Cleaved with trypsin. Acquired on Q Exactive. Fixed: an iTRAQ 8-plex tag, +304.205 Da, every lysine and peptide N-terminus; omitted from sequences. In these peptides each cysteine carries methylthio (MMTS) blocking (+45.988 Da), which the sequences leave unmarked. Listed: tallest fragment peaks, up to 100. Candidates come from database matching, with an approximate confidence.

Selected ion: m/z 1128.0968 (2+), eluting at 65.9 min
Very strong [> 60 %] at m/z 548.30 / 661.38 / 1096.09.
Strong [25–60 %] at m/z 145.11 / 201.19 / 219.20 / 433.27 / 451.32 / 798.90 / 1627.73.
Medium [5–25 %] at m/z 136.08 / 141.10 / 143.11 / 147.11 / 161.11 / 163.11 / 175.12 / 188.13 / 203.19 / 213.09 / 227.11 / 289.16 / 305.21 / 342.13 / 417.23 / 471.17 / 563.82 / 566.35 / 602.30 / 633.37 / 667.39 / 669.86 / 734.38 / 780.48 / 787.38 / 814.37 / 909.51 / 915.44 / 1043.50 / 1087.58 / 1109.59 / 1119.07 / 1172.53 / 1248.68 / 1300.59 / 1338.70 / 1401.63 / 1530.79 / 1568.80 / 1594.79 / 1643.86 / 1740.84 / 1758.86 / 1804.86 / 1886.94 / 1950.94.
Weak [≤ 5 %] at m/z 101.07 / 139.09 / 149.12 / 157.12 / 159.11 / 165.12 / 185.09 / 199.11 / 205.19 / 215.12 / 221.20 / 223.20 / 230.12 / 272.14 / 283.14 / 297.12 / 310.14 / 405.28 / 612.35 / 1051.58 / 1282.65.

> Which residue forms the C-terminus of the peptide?
K = lysine.

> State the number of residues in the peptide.
Its length is 15 residues.

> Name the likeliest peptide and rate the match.
QDLPNAM(ox)NAAEITDK, probability 99%

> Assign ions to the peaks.
m/z 283.14: int. PNA
m/z 305.21: intact tag
m/z 405.28: a1
m/z 433.27: b1
m/z 451.32: y1
m/z 548.30: b2
m/z 661.38: b3
m/z 667.39: y3
m/z 780.48: y4
m/z 909.51: y5
m/z 1096.09: p-64(2+)
m/z 1119.07: p-18(2+)
m/z 1248.68: y9-64
m/z 1594.79: y12
m/z 1804.86: b14